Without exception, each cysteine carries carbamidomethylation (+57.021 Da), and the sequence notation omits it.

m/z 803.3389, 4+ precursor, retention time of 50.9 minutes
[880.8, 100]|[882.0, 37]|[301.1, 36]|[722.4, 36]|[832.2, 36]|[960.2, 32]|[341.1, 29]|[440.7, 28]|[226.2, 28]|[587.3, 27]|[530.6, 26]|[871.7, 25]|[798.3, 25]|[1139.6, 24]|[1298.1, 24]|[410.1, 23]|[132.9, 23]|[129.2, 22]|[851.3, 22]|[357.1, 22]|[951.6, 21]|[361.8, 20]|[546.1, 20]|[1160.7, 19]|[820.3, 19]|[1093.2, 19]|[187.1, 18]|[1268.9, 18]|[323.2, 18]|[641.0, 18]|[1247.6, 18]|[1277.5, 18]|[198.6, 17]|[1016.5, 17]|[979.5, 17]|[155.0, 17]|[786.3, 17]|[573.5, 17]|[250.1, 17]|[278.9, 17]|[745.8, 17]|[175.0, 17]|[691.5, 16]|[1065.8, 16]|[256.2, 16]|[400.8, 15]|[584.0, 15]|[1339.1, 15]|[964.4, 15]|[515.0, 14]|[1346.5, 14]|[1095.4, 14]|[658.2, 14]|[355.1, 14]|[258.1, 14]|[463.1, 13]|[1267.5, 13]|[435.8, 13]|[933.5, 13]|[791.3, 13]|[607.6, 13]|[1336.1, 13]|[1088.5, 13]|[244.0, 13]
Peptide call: FQGPTCEICPTCPGVCTEHKECVQCR, 0.99
PTMs: only the fixed ones | Chemical formula: C129H204N40O44S6 | Calculated monoisotopic mass: 3209.3279 Da | Error: -0.4 ppm | Share of listed intensity explained: 30% | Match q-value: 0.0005 | Protein: Integrin beta (itgb1a, A0A8M6YW86) | Protein positions: 625-650
Explained peaks:
175.0,y1
258.1,b2-H2O
361.8,y5 2+
463.1,y3
691.5,b6
722.4,y5
820.3,b7
832.2,y13 2+
851.3,y6
880.8,y14 2+
933.5,b8
960.2,y23 3+ or y15 2+
979.5,y7
1139.6,y18 2+
1346.5,y10

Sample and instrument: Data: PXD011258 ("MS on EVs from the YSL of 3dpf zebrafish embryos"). In terms of species, the sample is from Danio rerio. Proteolysis was carried out with trypsin. Instrument: LTQ Orbitrap; fragmentation: HCD. Fragments were measured at unit resolution, so match them within 0.5 m/z.